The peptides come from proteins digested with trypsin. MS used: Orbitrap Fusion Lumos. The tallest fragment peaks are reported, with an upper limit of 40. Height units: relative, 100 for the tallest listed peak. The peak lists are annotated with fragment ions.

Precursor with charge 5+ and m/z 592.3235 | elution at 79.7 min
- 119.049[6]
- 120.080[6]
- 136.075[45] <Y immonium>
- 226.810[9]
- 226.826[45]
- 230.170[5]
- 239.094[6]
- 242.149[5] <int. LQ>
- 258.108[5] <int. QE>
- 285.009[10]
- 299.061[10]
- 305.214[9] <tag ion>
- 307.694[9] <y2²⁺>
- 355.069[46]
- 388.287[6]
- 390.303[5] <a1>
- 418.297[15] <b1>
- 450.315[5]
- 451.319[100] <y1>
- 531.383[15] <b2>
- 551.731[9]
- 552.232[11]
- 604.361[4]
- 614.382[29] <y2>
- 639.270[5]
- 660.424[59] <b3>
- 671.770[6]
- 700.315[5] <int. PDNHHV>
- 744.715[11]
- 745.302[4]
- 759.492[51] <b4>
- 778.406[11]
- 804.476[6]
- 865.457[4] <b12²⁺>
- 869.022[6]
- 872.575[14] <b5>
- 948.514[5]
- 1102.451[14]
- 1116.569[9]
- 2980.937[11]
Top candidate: [+304.2071]-ILEVLQEPDNHHVSAEDLYK[+304.2071] (prob. 90%)
Chemical formula: C120[13C]14H211N29[15N]4O41
Precursor error: +0.7 ppm
Intensity explained: 58%
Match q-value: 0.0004
Neutral mass: 2956.581 Da
Residues the ladder does not order: Q6-H12, V13-L18